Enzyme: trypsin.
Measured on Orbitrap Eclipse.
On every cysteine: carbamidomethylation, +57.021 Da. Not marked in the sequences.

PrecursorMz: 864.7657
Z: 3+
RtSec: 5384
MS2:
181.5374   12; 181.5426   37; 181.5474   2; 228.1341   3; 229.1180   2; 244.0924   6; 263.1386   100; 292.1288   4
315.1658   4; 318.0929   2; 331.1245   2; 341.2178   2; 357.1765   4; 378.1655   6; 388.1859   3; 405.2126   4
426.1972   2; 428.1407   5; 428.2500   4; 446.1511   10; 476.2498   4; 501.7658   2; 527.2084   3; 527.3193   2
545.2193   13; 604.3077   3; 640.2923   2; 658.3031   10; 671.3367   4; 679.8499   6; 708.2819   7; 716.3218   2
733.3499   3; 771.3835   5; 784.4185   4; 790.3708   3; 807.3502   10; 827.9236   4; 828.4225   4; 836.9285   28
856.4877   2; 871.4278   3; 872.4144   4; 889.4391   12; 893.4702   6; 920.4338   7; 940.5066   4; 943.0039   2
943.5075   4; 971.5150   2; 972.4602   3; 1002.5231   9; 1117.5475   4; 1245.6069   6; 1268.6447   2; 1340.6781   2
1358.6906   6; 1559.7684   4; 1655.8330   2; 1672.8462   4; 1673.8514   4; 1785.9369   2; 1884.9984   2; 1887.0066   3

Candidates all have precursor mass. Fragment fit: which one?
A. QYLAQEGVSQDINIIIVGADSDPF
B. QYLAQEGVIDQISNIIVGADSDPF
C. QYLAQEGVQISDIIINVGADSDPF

B, namely QYLAQEGVIDQISNIIVGADSDPF.

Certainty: 99%
Assigned peaks:
mz,ion
263.1386,y2
378.1655,y3
708.2819,y7
807.3502,y8
920.4338,y9
292.1288,b2
405.2126,b3
476.2498,b4
604.3077,b5
733.3499,b6
790.3708,b7
889.4391,b8
1002.5231,b9
1117.5475,b10
1245.6069,b11
1358.6906,b12
1559.7684,b14
1672.8462,b15
1785.9369,b16
1884.9984,b17
388.1859,b3-NH3
716.3218,b6-NH3
871.4278,b8-H2O
872.4144,b8-NH3
1340.6781,b12-H2O
1655.8330,b15-NH3
228.1341,int. NI
229.1180,int. ID
244.0924,int. DQ
315.1658,int. ISN
318.0929,int. DSD
331.1245,int. GADS
341.2178,int. NII
357.1765,int. IDQ
428.2500,int. ISNI
1673.8514,b15 13C